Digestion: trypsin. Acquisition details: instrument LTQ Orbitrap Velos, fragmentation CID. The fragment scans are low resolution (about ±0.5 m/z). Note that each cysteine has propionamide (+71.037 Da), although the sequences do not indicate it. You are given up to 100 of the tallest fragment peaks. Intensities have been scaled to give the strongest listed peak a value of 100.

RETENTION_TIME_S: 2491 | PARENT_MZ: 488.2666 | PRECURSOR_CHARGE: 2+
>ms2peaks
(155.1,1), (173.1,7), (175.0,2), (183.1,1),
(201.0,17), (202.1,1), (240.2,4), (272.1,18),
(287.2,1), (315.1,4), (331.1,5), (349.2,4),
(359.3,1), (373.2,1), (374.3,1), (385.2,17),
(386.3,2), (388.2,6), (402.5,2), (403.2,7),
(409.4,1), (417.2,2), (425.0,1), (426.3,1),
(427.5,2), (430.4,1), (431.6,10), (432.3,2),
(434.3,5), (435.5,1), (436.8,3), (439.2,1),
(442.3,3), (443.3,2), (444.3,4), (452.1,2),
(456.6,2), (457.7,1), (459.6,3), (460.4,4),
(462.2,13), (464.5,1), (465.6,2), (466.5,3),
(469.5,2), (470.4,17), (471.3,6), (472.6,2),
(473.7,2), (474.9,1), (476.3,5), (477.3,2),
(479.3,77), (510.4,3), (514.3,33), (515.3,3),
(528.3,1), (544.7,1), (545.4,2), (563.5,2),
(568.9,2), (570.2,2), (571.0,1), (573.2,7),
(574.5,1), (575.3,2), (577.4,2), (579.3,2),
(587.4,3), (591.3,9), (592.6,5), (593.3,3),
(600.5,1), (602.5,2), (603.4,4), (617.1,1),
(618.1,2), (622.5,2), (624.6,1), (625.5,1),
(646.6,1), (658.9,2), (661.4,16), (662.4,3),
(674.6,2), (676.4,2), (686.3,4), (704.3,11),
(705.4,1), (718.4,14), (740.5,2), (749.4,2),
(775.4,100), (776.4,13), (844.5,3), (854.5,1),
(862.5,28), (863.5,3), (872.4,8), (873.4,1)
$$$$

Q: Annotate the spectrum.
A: y7 at 775.4, precursor-H2O^2+ at 479.3, y4 at 514.3, y8 at 862.5, y2 at 272.1, y3 at 385.2, b2 at 201.0, y5 at 661.4, y6 at 718.4, b5 at 462.2, y7 M+1 at 776.4, b7 at 704.3, y8^2+ at 431.6, b6 at 591.3, a2 at 173.1, b6-H2O at 573.2, y7^2+ at 388.2, y5^2+ at 331.1, b5-H2O at 444.3, b7-H2O at 686.3, b3-H2O at 240.2, b4 at 315.1, y8 M+1 at 863.5, y8-H2O at 844.5, y5 M+1 at 662.4, y4 M+1 at 515.3, y3 M+1 at 386.3, b7 M+1 at 705.4

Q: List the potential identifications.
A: LSGGFELPR
Estimated confidence: confident, 99%

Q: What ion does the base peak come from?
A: m/z 775.4 represents y7, namely the last 7 residues (GGFELPR), charge 1+.

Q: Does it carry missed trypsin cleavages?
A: None present.

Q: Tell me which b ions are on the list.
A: b2, b4, b5, b6 and b7.

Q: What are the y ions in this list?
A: y2, y3, y4, y5, y6, y7 and y8.